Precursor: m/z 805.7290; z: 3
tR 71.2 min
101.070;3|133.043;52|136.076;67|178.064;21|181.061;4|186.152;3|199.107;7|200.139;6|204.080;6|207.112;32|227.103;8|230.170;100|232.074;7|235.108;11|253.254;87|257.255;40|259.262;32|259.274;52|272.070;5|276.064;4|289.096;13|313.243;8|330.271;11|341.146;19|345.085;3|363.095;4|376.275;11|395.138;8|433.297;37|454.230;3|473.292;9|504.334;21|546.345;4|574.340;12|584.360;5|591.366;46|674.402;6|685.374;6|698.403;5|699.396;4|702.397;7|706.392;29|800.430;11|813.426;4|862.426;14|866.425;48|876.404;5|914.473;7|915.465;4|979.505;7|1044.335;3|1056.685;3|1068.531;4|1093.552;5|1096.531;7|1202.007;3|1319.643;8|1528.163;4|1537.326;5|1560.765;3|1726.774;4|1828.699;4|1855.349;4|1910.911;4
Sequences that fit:
1. YAC(cam)QTDK(tmt)PENIC(cam)DSAGK(tmt) (firm)
Modified residues: carbamidomethylation on C3, a TMT 6/10/11-plex tag on K7, carbamidomethylation on C12 and a TMT 6/10/11-plex tag on K17
Elemental formula: C95[13C]8H165N25[15N]2O35S2
Precursor mass error: +1.6 ppm
Organism: Mytilus galloprovincialis
Precursor neutral mass: 2414.165 Da
Residues whose order the peaks leave open: Y1-A2, Q4-K7, P8-E9
Assigned peaks:
376.275: y_1
433.297: y_2
504.334: y_3
591.366: y_4
706.392: y_5
866.425: y_6
979.505: y_7
1093.552: y_8
1319.643: y_10
235.108: b_2
395.138: b_3
1096.531: b_7
574.340: y_4-NH3
207.112: a_2
1068.531: a_7
341.146: int. PEN
345.085: int. C(cam)DS-H2O
363.095: int. C(cam)DS
454.230: int. PENI
584.360: int. K(tmt)PE
698.403: int. K(tmt)PEN
702.397: int. QTDK(tmt)
101.070: Imm-Q
133.043: Imm-C(cam)
136.076: Imm-Y
230.170: tag ion

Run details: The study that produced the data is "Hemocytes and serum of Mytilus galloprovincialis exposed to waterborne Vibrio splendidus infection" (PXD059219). Organism(s): Mytilus galloprovincialis. The proteins underwent trypsin digestion. The measurements were made on LTQ Orbitrap Elite.